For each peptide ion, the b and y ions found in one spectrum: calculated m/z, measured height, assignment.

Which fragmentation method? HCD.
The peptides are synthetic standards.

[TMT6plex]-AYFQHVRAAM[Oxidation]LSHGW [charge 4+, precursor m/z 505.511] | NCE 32
205.0972 40 y1
262.1186 65 y2
301.2073 17 b1
377.8802 2 b7³⁺
399.1775 13 y3
401.5592 2 b8³⁺
425.2383 13 b9³⁺
427.5487 17 y11³⁺
438.7319 24 b5²⁺
464.2707 100 b2
474.2501 29 b10³⁺
486.2096 8 y4
488.2661 4 b6²⁺
511.9448 14 b11³⁺
519.2578 4 y13³⁺
522.7558 10 y9²⁺
540.9554 15 b12³⁺
566.3167 8 b7²⁺
572.2900 40 y10²⁺
586.6418 16 b13³⁺
599.2936 6 y5
605.6489 27 b14³⁺
611.3391 64 b3
637.3538 10 b9²⁺
640.8195 62 y11²⁺
704.8488 9 y12²⁺
710.8715 19 b10²⁺
739.3976 33 b4
767.4135 18 b11²⁺
810.9296 33 b12²⁺

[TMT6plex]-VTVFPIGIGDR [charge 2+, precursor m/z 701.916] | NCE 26
175.1190 100 y1
329.2386 99 b1
347.1674 5 y3
430.2863 25 b2
460.2514 2 y4
517.2729 6 y5
529.3547 45 b3
676.4232 67 b4
727.4097 43 y7
773.4759 4 b5
874.4781 38 y8
886.5599 18 b6
973.5466 21 y9
1056.6655 15 b8
1074.5942 88 y10
1113.6869 4 b9
1228.7139 55 b10

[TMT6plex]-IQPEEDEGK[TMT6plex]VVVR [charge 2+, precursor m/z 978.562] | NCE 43
175.1190 38 y1
274.1874 7 y2
343.2543 100 b1
373.2558 8 y3
443.8054 2 y6²⁺
471.3128 47 b2
472.3242 13 y4
508.3267 4 y7²⁺
697.4082 5 b4
742.9035 5 b9²⁺
743.4092 6 y11²⁺
792.4377 3 b10²⁺
829.5821 2 y5
841.9719 2 b11²⁺
886.6036 24 y6
941.4777 5 b6
1015.6461 29 y7
1070.5204 2 b7
1130.6731 6 y8
1259.7157 4 y9
1388.7583 2 y10
1485.8110 9 y11

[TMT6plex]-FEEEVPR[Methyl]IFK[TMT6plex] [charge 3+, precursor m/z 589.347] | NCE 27
376.2757 5 y1
377.2386 7 b1
452.3025 9 y5²⁺
501.8367 100 y6²⁺
506.2812 7 b2
523.3442 10 y2
565.8058 10 b7²⁺
566.3580 30 y7²⁺
630.8793 17 y8²⁺
635.3238 15 b3
636.4282 10 y3
695.4006 11 y9²⁺
764.3664 39 b4
863.4348 16 b5

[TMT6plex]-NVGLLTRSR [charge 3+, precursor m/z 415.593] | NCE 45
175.1190 100 y1
209.6297 2 y3²⁺
262.1510 20 y2
316.6956 3 y5²⁺
344.2131 90 b1
401.7483 6 y7²⁺
418.2521 2 y3
443.2816 34 b2
451.2825 6 y8²⁺
500.3030 95 b3
519.2997 3 y4
613.3871 14 b4
632.3839 2 y5
745.4679 2 y6

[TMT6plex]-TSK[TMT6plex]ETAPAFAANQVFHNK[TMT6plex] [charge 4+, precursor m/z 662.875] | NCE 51
314.1924 12 y3²⁺
331.2179 8 b1
376.2757 39 y1
387.7266 2 y4²⁺
388.2575 8 b3²⁺
418.2499 5 b2
452.7788 29 b4²⁺
490.3187 68 y2
501.2901 3 y6²⁺
503.3027 58 b5²⁺
538.8212 100 b6²⁺
587.3476 27 b7²⁺
622.8661 93 b8²⁺
627.3776 16 y3
696.4004 26 b9²⁺
731.9189 8 b10²⁺
767.4375 1 b11²⁺
774.4460 9 y4
873.5144 2 y5
904.5504 6 b4
1005.5981 4 b5
1076.6353 6 b6

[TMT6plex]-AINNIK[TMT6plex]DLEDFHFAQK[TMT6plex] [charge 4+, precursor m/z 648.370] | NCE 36
301.2073 4 b1
376.2757 15 y1
414.2914 3 b2
430.2530 9 y5²⁺
503.7872 8 y6²⁺
504.3343 18 y2
528.3343 3 b3
556.8632 7 b6²⁺
561.3007 1 y7²⁺
575.3714 44 y3
614.3767 26 b7²⁺
623.6805 9 b12³⁺
642.3773 7 b4
670.9188 5 b8²⁺
672.7034 3 b13³⁺
682.3640 1 y9²⁺
696.3824 3 b14³⁺
722.4398 43 y4
735.4401 8 b9²⁺
755.4613 2 b5
792.9535 100 b10²⁺
859.4988 3 y5
866.4877 42 b11²⁺
918.5065 1 y11²⁺
935.0172 4 b12²⁺

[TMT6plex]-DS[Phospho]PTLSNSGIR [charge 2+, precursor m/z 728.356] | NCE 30
175.1190 19 y1
288.2030 1 y2
345.1971 39 b1
512.1955 39 b2
546.2994 3 y5
633.3315 13 y6
746.4155 6 y7
823.3800 2 b5
847.4632 2 y8
910.4120 1 b6
944.5160 100 y9
1024.4550 1 b7
1111.5143 5 y10
1168.5084 2 b9
1281.5925 3 b10

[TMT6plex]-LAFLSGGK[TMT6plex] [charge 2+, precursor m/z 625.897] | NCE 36
343.2543 93 b1
376.2757 15 y1
414.2914 89 b2
433.2972 15 y2
490.3187 47 y3
561.3598 82 b3
577.3507 100 y4
674.4438 47 b4
690.4348 57 y5
761.4759 23 b5
818.4974 8 b6
837.5032 55 y6
875.5188 7 b7
908.5403 81 y7

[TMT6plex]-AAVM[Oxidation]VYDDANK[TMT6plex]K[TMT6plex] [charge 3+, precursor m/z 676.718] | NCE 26
301.2073 6 b1
372.2444 6 b2
376.2757 6 y1
459.8105 100 y4²⁺
471.3128 6 b3
517.3240 69 y5²⁺
656.3691 6 y7²⁺
779.4210 6 y9²⁺
826.9396 6 b11²⁺
828.9552 6 y10²⁺
864.4738 12 y11²⁺
995.5070 19 b7
1110.5339 25 b8

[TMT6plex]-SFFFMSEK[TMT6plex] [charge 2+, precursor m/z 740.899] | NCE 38
317.2022 75 b1
376.2757 100 y1
464.2707 52 b2
505.3183 26 y2
592.3503 61 y3
611.3391 68 b3
723.3909 50 y4
758.4075 61 b4
870.4592 52 y5
889.4479 32 b5
976.4800 19 b6
1017.5276 27 y6
1105.5226 15 b7
1164.5961 15 y7

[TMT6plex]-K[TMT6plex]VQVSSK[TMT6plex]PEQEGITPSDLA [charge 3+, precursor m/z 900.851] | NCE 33
203.1390 18 y2
294.2177 5 b1²⁺
318.1660 5 y3
343.7519 5 b2²⁺
405.1980 3 y4
407.7812 19 b3²⁺
457.3154 15 b4²⁺
500.8314 10 b5²⁺
502.2508 100 y5
544.3474 3 b6²⁺
587.4281 18 b1
603.2985 29 y6
686.4965 8 b2
722.9764 87 b7²⁺
771.5027 2 b8²⁺
814.5551 6 b3
836.0240 26 b9²⁺
900.0533 21 b10²⁺
913.6235 8 b4
964.5746 35 b11²⁺
993.0854 73 b12²⁺
1000.6555 3 b5
1049.6274 92 b13²⁺
1087.6876 3 b6
1100.1512 98 b14²⁺
1192.1936 3 b16²⁺
1249.7072 26 b17²⁺
1256.6005 2 y12
1444.9454 3 b7

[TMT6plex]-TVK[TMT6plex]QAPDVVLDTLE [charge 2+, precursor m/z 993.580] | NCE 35
148.0604 2 y1
261.1445 4 y2
331.2179 3 b1
430.2863 3 b2
599.8635 100 b7²⁺
649.3976 62 b8²⁺
698.9318 64 b9²⁺
755.4739 19 b10²⁺
787.5442 4 b3
812.9874 62 b11²⁺
863.5112 10 b12²⁺
915.6028 7 b4
986.6399 10 b5
1198.7196 7 b7
1297.7880 4 b8
1396.8564 4 b9
1509.9404 1 b10
1624.9674 1 b11